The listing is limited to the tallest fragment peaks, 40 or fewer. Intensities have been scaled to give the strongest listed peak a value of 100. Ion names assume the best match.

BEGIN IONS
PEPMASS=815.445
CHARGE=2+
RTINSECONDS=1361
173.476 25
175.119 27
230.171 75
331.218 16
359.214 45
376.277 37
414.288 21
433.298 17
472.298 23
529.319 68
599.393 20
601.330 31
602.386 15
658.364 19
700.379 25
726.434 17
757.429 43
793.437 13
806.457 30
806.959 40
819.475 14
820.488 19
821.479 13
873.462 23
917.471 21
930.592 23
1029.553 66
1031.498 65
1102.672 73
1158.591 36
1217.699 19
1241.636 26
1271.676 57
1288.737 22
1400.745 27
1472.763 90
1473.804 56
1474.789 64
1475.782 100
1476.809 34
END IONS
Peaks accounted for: [(230.17, "cleaved tag"), (1029.55, "y9+"), (1031.50, "b7+"), (1271.68, "y11+"), (359.21, "b1+"), (757.43, "b5+"), (1158.59, "y10+"), (601.33, "b3+"), (175.12, "y1+"), (1241.64, "b9+"), (873.46, "y7+"), (472.30, "b2+"), (917.47, "b6+"), (599.39, "y5+"), (658.36, "b4+"), (331.22, "a1+")]
Putative peptide: [+229.1629]-ELEGVC[+57.0215]NPIITR (prob. 99%)
Monoisotopic mass: 1628.8759 Da
Bond coverage: 9 of 11
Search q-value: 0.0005
Protein: Uncharacterized protein (CHLRE_08g372100v5, A8JEU4)
Location: 604-615
Species: Chlamydomonas reinhardtii
Measured neutral mass: 1628.875 Da
Order not fixed by the main ion series: P8-I9, I10-T11

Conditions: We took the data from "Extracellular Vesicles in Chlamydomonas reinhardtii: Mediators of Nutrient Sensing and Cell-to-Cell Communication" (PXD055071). Biological source: Chlamydomonas reinhardtii. Protease used: trypsin. Measured on Orbitrap Fusion (HCD).